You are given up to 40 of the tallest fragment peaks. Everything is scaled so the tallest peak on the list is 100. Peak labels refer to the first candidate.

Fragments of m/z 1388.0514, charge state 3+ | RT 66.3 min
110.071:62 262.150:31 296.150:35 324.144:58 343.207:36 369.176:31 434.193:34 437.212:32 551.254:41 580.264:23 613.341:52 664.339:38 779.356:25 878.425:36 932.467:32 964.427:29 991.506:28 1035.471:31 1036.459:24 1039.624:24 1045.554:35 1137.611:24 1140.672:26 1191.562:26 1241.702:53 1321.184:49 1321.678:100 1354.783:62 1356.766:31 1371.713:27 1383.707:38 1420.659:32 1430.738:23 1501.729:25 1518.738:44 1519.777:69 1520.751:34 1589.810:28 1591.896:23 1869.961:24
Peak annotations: y_3 (343.207) | y_6 (613.341) | y_10 (1039.624) | y_11 (1140.672) | y_12 (1241.702) | y_13 (1354.783) | y_24++ (1321.184) | b_2 (324.144) | b_4 (580.264) | b_7 (964.427) | b_8 (1035.471) | b_10 (1191.562) | b_13 (1518.738) | y_30-NH3++ (1589.810) | b_3-H2O (434.193) | b_13-NH3 (1501.729) | a_2 (296.150) | PVGD internal (369.176) | imm(H) (110.071) | y_24++ M+1 (1321.678)
First choice: HWQQQQQAGVDLVPVGDFAWYDHVLTTSLLLGNVPAR with an M+3 precursor
ID confidence: fairly high, 90%
Matched intensity: 56%
Bond coverage: 12 of 36
Measured neutral mass: 4161.132 Da (M+3 peak)
Order not shown by the fragments: H1-W2, G9-V10, D11-V13, P14-V24, S28-L31, G32-V34, P35-R37

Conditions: Digestion protease: trypsin. Setup: Q Exactive, HCD.